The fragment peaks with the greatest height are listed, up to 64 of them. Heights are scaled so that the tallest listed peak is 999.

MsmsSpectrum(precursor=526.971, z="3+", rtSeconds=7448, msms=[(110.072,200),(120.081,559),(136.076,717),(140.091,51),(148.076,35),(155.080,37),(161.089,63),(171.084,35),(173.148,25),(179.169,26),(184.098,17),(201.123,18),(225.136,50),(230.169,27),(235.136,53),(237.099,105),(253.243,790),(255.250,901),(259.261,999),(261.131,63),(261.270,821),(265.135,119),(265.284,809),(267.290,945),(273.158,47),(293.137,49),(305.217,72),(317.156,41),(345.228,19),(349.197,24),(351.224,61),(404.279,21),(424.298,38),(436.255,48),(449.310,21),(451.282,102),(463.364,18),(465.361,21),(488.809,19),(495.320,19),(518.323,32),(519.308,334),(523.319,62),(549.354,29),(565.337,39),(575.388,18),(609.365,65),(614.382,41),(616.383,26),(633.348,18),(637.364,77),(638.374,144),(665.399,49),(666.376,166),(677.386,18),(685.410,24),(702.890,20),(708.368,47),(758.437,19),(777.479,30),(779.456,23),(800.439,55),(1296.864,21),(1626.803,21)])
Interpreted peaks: 614.382 y2 +YK(tmtpro); 685.410 y3 +A; 800.439 y4 +D; 404.279 b1 +(tmtpro)-V; 519.308 b2 +D; 666.376 b3 +F; 779.456 b4 +I; 638.374 a3; 120.081 imm. F; 136.076 imm. Y
Top candidate: (tmtpro)-VDFIDAYK(tmtpro), almost certain
Chemical formula: C62[13C]14H117N11[15N]4O20
Order not shown by the fragments: Y7-K8

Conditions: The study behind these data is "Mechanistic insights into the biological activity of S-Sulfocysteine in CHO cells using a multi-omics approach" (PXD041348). The sample is from Cricetulus griseus. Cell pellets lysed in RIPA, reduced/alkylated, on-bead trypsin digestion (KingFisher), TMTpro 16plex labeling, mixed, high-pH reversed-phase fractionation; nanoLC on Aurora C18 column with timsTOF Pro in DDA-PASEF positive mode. Recorded for this sample: run type: fraction series; strain: CHO-K1 GS; material: cells; extract: tryptic peptides, high pH reversed-phase fraction; fraction: fraction 3. enzyme=trypsin. Instrument of acquisition: timsTOF Pro.